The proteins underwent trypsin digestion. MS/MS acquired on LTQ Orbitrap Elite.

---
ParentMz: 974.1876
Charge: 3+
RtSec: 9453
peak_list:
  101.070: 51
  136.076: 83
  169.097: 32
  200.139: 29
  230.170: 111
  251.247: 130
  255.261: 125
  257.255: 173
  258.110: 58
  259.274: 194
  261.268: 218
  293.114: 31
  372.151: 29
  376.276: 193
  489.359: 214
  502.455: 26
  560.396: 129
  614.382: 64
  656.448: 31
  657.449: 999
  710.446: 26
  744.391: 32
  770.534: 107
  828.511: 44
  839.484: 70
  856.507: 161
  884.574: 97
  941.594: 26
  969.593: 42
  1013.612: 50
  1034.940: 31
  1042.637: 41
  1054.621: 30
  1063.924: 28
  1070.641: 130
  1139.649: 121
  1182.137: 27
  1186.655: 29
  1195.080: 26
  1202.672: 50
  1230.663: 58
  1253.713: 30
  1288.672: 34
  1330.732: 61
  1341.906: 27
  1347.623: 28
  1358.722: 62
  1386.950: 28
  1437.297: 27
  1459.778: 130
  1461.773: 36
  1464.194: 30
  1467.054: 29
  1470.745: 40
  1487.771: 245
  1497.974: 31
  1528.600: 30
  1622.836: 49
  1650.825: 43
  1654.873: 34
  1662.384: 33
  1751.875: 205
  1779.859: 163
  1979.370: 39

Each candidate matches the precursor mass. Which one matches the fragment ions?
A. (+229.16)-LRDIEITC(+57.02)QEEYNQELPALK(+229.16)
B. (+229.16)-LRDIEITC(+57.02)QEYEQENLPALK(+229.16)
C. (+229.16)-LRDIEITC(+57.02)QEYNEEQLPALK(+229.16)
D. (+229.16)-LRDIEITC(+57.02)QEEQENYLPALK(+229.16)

The answer is B. The b and y ions that match come to 14 for A, 17 for B, 14 for C and 13 for D.

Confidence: 0.99
Peak identities:
imm. Q 101.070
imm. Y 136.076
int PA 169.097
whole tag 230.170
int QE 258.110
int EY 293.114
int QEN 372.151
y1+ 376.276
y2+ 489.359
y3+ 560.396
b3+ 614.382
y4+ 657.449
b4-NH3+ 710.446
b10++ 744.391
y5+ 770.534
a5+ 828.511
b5-NH3+ 839.484
b5+ 856.507
y6+ 884.574
a6+ 941.594
b6+ 969.593
y7+ 1013.612
a7+ 1042.637
b7+ 1070.641
a8+ 1202.672
b8+ 1230.663
a9+ 1330.732
b9+ 1358.722
a10+ 1459.778
b10-NH3+ 1470.745
b10+ 1487.771
a11+ 1622.836
b11+ 1650.825
a12+ 1751.875
b12+ 1779.859